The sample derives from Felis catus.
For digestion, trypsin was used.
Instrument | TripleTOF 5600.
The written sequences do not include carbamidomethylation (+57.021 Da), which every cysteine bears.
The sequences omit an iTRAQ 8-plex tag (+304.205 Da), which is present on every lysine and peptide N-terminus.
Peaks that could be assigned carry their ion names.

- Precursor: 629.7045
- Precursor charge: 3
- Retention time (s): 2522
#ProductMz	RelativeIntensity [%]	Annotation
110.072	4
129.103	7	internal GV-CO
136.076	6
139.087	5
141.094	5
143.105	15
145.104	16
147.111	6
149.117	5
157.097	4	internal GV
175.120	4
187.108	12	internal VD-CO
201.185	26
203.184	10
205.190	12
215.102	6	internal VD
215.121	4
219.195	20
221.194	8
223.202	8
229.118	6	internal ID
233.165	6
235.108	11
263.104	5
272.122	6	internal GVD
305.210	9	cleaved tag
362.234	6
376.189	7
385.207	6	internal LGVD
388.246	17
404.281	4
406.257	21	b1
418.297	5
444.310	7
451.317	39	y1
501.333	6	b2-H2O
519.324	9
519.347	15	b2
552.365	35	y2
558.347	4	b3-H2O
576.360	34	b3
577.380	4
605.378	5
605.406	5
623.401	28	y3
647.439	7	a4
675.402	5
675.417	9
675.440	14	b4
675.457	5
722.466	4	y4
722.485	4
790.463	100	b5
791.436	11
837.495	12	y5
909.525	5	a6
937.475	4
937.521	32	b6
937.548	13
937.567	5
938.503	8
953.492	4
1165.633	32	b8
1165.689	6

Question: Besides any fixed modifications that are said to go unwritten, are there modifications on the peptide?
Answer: No modifications to list.

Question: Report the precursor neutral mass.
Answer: The neutral mass is 1886.092 Da, from (m/z − 1.00728) × 3.

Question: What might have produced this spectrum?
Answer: {"TLGVDFIDVATK": "99%"}

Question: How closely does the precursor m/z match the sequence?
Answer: The theoretical m/z is 629.7064, which gives an error of -3.1 ppm.

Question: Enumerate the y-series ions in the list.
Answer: y1, y2, y3, y4 and y5.

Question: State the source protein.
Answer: carbamoyl-phosphate synthase (ammonia) (CPS1, A0ABI7Z2X9), residues 1283 to 1294.